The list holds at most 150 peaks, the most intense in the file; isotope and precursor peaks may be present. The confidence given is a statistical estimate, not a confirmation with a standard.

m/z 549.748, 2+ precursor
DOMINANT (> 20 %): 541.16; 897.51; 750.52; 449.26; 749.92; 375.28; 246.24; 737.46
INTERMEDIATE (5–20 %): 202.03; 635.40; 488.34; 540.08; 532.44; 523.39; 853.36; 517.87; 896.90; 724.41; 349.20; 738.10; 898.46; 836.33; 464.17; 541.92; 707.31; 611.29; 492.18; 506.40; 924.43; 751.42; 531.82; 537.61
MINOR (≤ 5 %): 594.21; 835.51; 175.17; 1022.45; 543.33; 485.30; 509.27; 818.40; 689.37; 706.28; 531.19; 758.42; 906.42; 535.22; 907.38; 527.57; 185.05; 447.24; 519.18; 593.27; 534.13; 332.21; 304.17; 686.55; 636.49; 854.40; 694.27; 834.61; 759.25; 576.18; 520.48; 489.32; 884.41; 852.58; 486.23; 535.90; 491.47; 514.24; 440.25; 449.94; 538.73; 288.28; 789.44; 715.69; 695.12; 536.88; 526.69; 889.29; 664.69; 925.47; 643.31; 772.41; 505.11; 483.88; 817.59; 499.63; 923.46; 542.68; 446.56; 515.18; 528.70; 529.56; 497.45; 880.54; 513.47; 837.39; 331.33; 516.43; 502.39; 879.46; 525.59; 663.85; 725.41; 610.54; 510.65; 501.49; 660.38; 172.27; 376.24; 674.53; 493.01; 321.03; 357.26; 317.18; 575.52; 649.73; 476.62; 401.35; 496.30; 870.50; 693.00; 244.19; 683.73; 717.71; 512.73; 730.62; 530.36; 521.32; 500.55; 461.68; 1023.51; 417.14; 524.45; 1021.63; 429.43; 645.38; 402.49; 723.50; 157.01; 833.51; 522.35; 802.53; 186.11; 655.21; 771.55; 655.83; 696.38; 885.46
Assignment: SNFN[+0.9840]M[+15.9949]LEAR (secure)
Mods: deamidation on N4 and oxidation on M5
Chemical formula: C45H71N13O17S
Matched intensity: 62%
Bond coverage: 8 of 8
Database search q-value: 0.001
Observed mass: 1097.481 Da
Assigned peaks: 175.17 (y1); 185.05 (b2-NH3); 202.03 (b2); 246.24 (y2); 332.21 (b3-NH3); 349.20 (b3); 375.28 (y3); 376.24 (y3+i); 447.24 (b4-NH3); 449.26 (y7(2+)); 464.17 (b4); 488.34 (y4); 489.32 (y4+i); 506.40 (y8(2+)); 541.16 (prec-H2O(2+)); 593.27 (b5-H2O); 594.21 (b5-NH3); 611.29 (b5); 635.40 (y5); 636.49 (y5+i); 706.28 (b6-H2O); 707.31 (b6-NH3); 724.41 (b6); 725.41 (b6+i); 750.52 (y6); 751.42 (y6+i); 835.51 (b7-H2O); 836.33 (b7-NH3); 837.39 (b7-NH3+i); 853.36 (b7); 854.40 (b7+i); 897.51 (y7); 898.46 (y7+i); 906.42 (b8-H2O); 924.43 (b8); 925.47 (b8+i)

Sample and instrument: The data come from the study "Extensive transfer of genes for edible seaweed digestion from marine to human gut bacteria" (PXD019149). In terms of species, the sample is from Bacteroides thetaiotaomicron. Conditions of this sample: strain: 3731. Digested with trypsin. Instrument and fragmentation method: LTQ Orbitrap Classic, CID. MS2 resolution: low (0.5 m/z tolerance).